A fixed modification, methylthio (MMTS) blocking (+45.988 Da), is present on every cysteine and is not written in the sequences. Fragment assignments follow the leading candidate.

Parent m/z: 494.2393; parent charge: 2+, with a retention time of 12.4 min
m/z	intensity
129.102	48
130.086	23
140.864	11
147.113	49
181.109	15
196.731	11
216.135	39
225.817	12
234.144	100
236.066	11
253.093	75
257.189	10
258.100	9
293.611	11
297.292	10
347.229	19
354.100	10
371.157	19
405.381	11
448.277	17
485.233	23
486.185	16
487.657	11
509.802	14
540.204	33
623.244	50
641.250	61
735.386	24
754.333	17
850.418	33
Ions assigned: 234.144 y2 | 253.093 b2 | 641.250 b6 | 623.244 b6-H2O | 147.113 y1 | 129.102 y1-H2O | 216.135 y2-H2O | 850.418 y8 | 540.204 b5 | 735.386 y7 | 130.086 y1-NH3 | 485.233 parent-H2O²⁺ | 347.229 y3 | 754.333 b7 | 448.277 y4
Potential peptides: {"HDSAETISK": "99%"}
Mods: none; Chemical formula: C40H66N12O17; Monoisotopic mass: 986.4669 Da; Mass error: -2.9 ppm; Bonds covered: 6 of 8; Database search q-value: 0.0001; Neutral mass: 986.464 Da; Residues whose order the peaks leave open: S3-E5

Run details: Taxon: Marchantia polymorpha. enzyme=trypsin. These are HCD spectra acquired on Orbitrap Exploris 480.